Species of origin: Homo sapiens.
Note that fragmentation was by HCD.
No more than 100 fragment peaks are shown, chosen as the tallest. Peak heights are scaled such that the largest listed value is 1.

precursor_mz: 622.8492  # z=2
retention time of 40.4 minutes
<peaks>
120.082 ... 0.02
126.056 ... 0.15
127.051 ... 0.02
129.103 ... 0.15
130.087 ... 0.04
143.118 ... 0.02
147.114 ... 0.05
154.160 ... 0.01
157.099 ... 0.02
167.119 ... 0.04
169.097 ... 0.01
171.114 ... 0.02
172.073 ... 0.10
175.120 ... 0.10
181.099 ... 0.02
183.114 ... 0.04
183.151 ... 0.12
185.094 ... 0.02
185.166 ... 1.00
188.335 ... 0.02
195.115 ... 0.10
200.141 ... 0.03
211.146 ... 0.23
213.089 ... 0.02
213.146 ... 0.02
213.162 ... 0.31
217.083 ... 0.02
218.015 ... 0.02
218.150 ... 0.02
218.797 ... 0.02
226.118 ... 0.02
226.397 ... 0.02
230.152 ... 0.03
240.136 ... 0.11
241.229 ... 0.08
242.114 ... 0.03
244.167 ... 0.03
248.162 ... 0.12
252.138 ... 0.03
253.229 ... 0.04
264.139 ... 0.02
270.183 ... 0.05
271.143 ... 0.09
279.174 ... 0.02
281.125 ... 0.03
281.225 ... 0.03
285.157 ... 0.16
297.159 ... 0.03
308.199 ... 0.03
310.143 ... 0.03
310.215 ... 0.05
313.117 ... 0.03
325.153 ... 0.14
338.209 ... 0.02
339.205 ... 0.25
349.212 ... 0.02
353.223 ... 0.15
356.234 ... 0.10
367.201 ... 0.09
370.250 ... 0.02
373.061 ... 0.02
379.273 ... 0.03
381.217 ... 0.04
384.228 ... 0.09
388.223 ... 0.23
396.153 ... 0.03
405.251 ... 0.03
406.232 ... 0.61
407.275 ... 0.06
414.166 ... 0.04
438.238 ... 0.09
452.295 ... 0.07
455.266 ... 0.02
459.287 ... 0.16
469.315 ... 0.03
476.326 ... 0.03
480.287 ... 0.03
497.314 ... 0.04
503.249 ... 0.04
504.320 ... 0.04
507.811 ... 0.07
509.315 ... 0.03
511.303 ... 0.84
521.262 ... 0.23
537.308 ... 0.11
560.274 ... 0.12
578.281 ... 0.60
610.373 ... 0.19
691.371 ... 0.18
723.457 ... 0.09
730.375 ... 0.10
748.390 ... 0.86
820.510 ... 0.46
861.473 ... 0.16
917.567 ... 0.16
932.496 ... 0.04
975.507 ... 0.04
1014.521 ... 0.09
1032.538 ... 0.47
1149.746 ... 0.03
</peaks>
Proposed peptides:
* LVGNLGIGN[+0.9840]GTTK (very strong)
Modifications: deamidation on N9
Formula: C53H93N15O19
Monoisotopic mass: 1243.6772 Da
Error: +5.3 ppm
Source protein: Phosphatidylinositol-binding clathrin assembly protein (PICALM, Q13492)
Location: 547-559
Residues whose order the peaks leave open: L1-V2
Explained peaks: 129.103 (y1-H2O) | 130.087 (y1-NH3) | 143.118 (int LG-CO) | 147.114 (y1) | 157.099 (int VG) | 171.114 (int LG) | 172.073 (int GN) | 185.166 (a2) | 213.162 (b2) | 230.152 (y2-H2O) | 248.162 (y2) | 270.183 (b3) | 271.143 (int VGN) | 285.157 (int GNL) | 349.212 (y3) | 356.234 (a4) | 367.201 (b4-NH3) | 384.228 (b4) | 388.223 (y4-H2O) | 406.232 (y4) | 469.315 (a5) | 480.287 (b5-NH3) | 497.314 (b5) | 503.249 (y5-H2O) | 521.262 (y5) | 537.308 (b6-NH3) | 560.274 (y6-H2O) | 578.281 (y6) | 691.371 (y7) | 730.375 (y8-H2O) | 748.390 (y8) | 861.473 (y9) | 975.507 (y10) | 1014.521 (y11-H2O) | 1032.538 (y11)